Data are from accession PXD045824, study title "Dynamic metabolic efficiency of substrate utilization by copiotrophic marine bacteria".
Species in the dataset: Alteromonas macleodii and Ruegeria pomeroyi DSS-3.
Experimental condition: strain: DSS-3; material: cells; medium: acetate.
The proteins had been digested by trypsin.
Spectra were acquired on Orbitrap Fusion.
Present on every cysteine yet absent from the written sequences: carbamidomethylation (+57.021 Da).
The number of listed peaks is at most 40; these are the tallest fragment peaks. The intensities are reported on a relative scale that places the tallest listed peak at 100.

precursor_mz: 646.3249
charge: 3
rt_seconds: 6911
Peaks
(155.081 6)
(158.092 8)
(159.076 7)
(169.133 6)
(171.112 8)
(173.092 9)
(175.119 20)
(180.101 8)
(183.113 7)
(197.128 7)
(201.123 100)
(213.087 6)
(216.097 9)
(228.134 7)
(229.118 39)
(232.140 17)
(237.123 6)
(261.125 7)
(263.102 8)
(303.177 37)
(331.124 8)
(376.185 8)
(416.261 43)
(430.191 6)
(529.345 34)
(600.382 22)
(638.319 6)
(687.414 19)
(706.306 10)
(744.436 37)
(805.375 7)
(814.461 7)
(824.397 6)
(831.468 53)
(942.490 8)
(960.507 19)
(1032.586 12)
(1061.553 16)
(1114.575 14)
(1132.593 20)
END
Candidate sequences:
1. DLFDSAGVATESGSALLAGR, high
PTMs: none
Chemical formula: C82H133N23O31
Calculated monoisotopic mass: 1935.9538 Da
Mass error: -0.5 ppm
Share of listed intensity explained: 88%
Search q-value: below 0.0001
Source protein: Amidase family protein (SPO3418, Q5LMZ4)
Species: Ruegeria pomeroyi
Measured neutral mass: 1935.953 Da
Fragment ions: {"155.081": "internal AT-H2O", "158.092": "y1-NH3+", "159.076": "internal SA", "171.112": "internal VA", "173.092": "internal AT", "175.119": "y1+", "201.123": "a2+", "216.097": "internal SAG", "228.134": "internal AGV", "229.118": "b2+", "232.140": "y2+", "263.102": "internal FD", "303.177": "y3+", "331.124": "internal DSAG", "376.185": "b3+", "416.261": "y4+", "529.345": "y5+", "600.382": "y6+", "687.414": "y7+", "706.306": "b7+", "744.436": "y8+", "805.375": "b8+", "831.468": "y9+", "942.490": "y10-H2O+", "960.507": "y10+", "1061.553": "y11+", "1114.575": "y12-H2O+", "1132.593": "y12+"}